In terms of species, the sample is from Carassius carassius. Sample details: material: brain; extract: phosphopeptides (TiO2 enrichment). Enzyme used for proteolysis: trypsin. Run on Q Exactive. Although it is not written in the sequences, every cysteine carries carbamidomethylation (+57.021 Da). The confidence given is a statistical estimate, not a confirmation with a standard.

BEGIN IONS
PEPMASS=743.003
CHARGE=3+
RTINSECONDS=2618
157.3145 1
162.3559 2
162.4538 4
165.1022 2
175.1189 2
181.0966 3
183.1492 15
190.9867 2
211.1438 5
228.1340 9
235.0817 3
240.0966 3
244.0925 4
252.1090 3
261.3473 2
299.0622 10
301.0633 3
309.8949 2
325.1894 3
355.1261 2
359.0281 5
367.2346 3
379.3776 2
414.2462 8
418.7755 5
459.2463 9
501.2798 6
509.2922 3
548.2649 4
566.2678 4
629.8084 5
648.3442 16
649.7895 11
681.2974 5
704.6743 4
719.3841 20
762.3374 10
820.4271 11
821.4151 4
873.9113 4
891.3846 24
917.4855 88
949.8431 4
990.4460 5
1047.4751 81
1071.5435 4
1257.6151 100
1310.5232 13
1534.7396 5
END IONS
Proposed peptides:
#1 NHNSIDEQDQEPTAFSPAAR | secure
Monoisotopic mass: 2225.9938 Da; Explained intensity: 35%; Backbone bonds with an ion: 10 of 19; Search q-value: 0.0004; Residues whose order the peaks leave open: N1-H2, N3-I5, E7-E11, P17-A19
Assignments:
y1	175.12
b2-NH3	235.08
b2	252.11
y4	414.25
y9 2+	459.25
y5	501.28
b5	566.27
y6	648.34
b6	681.30
y7	719.38
y8	820.43
y9	917.49
b11	1310.52
Looks chimeric with: LNPIGVENTEENR, 2+, precursor 742.87. Ions: b2 228.13, b3 325.19, y6 762.34, y7 891.38, y8 990.45, y9 1047.48, y11 1257.62